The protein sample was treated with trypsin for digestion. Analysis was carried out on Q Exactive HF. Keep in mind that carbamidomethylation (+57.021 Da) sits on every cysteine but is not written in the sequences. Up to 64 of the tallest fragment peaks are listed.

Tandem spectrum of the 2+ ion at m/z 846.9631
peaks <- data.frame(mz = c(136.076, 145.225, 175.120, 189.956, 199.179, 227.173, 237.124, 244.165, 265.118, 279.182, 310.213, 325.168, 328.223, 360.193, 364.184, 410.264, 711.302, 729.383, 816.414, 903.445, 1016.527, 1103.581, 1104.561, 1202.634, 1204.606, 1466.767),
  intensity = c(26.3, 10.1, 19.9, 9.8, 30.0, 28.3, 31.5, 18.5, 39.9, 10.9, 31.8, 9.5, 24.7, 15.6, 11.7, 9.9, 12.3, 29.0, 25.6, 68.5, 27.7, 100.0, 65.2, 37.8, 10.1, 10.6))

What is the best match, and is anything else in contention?
  LLTYVSISSPNLTER [near certain, 99%]

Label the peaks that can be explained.
y10+ = 1103.581 | y8+ = 903.445 | int TY = 265.118 | y11+ = 1202.634 | b3-H2O+ = 310.213 | int TY-CO = 237.124 | a2+ = 199.179 | y6+ = 729.383 | b2+ = 227.173 | y9+ = 1016.527 | imm Y = 136.076 | y7+ = 816.414 | b3+ = 328.223 | y1+ = 175.120 | int TYV = 364.184 | y13+ = 1466.767